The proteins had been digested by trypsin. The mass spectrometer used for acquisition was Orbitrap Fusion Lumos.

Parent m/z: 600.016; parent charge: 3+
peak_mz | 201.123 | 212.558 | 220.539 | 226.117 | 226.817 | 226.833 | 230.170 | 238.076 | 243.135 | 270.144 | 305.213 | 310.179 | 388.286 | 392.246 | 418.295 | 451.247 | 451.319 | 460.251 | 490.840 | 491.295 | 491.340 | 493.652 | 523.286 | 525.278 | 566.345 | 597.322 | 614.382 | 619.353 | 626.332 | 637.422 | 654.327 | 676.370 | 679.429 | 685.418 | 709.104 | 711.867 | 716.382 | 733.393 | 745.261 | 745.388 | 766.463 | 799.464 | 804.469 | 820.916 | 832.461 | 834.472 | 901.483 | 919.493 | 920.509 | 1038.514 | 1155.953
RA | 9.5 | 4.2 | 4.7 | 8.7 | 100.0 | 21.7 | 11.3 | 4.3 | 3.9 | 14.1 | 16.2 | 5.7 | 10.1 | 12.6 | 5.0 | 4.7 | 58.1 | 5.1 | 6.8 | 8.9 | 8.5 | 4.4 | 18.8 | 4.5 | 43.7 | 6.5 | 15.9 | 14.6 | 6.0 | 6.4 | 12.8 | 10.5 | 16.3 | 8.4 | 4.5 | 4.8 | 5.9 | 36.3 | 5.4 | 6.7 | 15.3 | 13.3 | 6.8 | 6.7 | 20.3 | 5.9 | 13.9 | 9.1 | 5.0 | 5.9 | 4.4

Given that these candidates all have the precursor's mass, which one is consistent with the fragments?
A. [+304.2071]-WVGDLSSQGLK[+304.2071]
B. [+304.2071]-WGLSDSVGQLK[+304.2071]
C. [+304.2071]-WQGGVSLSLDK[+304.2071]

Answer C: [+304.2071]-WQGGVSLSLDK[+304.2071].

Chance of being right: 0.99
Explained peaks:
  451.319 y1+
  566.345 y2+
  733.393 b4+
  832.461 b5+
  679.429 y3+
  305.213 cleaved tag
  766.463 y4+
  619.353 b2+
  901.483 b6-H2O+
  676.370 b3+
  919.493 b6+
  491.295 b1+
  804.469 a5+